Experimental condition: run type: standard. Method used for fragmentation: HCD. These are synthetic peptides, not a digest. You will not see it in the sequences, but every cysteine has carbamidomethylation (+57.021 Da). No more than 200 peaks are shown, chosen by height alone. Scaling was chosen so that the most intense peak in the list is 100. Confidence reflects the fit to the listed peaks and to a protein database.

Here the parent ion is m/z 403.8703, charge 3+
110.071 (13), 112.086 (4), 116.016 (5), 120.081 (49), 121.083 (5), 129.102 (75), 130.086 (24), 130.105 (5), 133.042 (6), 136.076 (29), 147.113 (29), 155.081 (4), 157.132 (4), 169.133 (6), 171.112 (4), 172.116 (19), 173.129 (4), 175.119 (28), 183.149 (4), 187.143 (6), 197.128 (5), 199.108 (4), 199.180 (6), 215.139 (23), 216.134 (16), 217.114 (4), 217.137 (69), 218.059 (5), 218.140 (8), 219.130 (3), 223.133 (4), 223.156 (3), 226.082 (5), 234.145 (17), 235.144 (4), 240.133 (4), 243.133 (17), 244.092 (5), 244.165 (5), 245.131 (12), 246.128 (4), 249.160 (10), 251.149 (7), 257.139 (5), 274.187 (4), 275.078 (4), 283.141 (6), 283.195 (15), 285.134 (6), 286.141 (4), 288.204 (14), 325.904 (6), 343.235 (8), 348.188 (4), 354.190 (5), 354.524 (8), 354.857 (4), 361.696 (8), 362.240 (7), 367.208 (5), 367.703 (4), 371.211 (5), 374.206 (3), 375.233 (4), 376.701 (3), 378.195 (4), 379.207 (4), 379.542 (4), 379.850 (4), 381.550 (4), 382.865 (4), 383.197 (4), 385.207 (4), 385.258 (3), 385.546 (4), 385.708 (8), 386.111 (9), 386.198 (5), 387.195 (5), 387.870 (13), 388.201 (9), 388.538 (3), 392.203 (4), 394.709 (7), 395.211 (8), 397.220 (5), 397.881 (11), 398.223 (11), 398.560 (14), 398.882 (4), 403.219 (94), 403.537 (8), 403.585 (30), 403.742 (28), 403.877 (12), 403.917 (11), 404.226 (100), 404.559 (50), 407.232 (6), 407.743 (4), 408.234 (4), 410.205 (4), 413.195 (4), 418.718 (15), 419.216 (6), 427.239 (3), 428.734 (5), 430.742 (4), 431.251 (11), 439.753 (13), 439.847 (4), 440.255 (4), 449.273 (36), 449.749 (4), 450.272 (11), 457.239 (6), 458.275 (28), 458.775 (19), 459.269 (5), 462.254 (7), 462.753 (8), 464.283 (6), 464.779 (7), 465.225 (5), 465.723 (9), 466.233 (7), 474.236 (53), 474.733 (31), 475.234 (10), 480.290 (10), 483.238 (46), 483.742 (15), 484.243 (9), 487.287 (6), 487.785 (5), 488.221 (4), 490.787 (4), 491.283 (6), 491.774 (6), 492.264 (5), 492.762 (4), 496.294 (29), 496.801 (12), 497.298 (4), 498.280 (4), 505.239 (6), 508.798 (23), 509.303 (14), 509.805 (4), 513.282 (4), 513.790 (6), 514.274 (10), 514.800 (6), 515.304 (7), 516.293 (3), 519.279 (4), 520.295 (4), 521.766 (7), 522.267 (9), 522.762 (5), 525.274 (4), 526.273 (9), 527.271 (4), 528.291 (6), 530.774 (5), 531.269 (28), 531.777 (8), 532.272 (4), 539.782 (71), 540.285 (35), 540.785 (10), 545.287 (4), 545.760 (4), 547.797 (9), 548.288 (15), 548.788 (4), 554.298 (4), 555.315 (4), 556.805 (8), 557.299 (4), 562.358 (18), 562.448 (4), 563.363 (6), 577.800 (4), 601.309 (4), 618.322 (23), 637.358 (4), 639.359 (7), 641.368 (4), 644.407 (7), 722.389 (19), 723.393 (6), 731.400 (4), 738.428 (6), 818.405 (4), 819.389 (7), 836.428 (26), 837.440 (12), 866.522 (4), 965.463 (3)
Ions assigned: 147.113 = y1 | 234.145 = y2 | 362.240 = y3 | 449.273 = y4 | 562.358 = y5 | 722.389 = y6 | 361.696 = y6 2+ | 836.428 = y7 | 418.718 = y7 2+ | 965.463 = y8 | 483.238 = y8 2+ | 539.782 = y9 2+ | 245.131 = b2 | 488.221 = b4 | 129.102 = y1-H2O | 130.086 = y1-NH3 | 216.134 = y2-H2O | 410.205 = y7-NH3 2+ | 474.236 = y8-H2O 2+ | 530.774 = y9-H2O 2+ | 531.269 = y9-NH3 2+ | 217.137 = a2 | 133.042 = imm C(cam) | 130.105 = y1-H2O M+1 | 218.140 = a2 M+1 | 419.216 = y7 2+ M+1 | 474.733 = y8-H2O 2+ M+1 | 475.234 = y8-H2O 2+ M+2 | 483.742 = y8 2+ M+1 | 484.243 = y8 2+ M+2 | 540.285 = y9 2+ M+1 | 540.785 = y9 2+ M+2 | 563.363 = y5 M+1 | 723.393 = y6 M+1
Assignment: MLENCLSKSK
Match confidence: 99%
Calculated mass: 1208.5893 Da
Share of listed intensity explained: 33%
Order not fixed by the main ion series: none